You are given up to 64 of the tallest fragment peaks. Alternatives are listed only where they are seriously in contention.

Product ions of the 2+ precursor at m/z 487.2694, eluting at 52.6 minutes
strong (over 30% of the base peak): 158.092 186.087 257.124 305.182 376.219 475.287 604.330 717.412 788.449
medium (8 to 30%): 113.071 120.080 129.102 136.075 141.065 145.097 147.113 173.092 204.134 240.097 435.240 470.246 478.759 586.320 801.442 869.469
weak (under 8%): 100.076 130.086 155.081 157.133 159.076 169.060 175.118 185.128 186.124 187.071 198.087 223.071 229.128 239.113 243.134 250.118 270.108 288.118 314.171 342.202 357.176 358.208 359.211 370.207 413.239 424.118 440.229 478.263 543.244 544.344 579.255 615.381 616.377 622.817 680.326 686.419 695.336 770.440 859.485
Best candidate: NAALEVATGK
Estimated confidence: 99%
Mods: none | Formula: C41H72N12O15 | Monoisotopic mass: 972.5240 Da | Precursor mass error: +0.2 ppm | Intensity explained: 81% | Bond coverage: 9 of 9 | Measured neutral mass: 972.524 Da
Fragment assignments:
147.113: y1 +K
204.134: y2 +G
305.182: y3 +T
376.219: y4 +A
475.287: y5 +V
604.330: y6 +E
717.412: y7 +L
359.211: y7(2+)
788.449: y8 +A
859.485: y9 +A
186.087: b2 +NA
257.124: b3 +A
370.207: b4 +L
129.102: y1-H2O
130.086: y1-NH3
186.124: y2-H2O
358.208: y4-H2O
586.320: y6-H2O
770.440: y8-H2O
169.060: b2-NH3
239.113: b3-H2O
240.097: b3-NH3
158.092: a2
229.128: a3
478.263: precursor-H2O(2+)
478.759: precursor-NH3(2+)
141.065: internal TG-H2O
145.097: internal AT-CO
155.081: internal AT-H2O
157.133: internal AL-CO
159.076: internal TG
173.092: internal AT
185.128: internal AL
243.134: internal LE
314.171: internal ALE
342.202: internal LEV
413.239: internal ALEV

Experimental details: The sample: material: cell lysate; treatment: vehicle (DMSO); time: 4 h. Cleavage enzyme: trypsin. Acquisition was done on Orbitrap Fusion.